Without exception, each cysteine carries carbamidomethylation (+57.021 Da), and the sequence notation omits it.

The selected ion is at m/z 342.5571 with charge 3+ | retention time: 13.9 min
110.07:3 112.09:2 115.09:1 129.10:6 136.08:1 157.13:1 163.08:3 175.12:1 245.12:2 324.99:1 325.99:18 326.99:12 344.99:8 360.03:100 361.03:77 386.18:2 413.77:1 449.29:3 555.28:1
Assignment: KAISVPRVR - 0.70
Neutral mass: 1024.649 Da
Marked peaks: 175.12 [y1] | 413.77 [y7(2+)] | 449.29 [y8(2+)] | 112.09 [R-17 immonium]

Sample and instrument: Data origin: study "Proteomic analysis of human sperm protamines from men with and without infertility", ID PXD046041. This sample is of Homo sapiens origin. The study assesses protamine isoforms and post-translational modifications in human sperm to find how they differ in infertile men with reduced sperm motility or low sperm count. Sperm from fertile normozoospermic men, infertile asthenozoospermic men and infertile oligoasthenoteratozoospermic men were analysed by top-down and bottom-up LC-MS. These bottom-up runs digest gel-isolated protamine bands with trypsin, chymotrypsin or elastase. Experimental condition: material: sperm; extract: acid-extracted protamines, gel bands of protamine 1 and 2. Proteins were digested with chymotrypsin. The mass spectrometer was Orbitrap Fusion Lumos.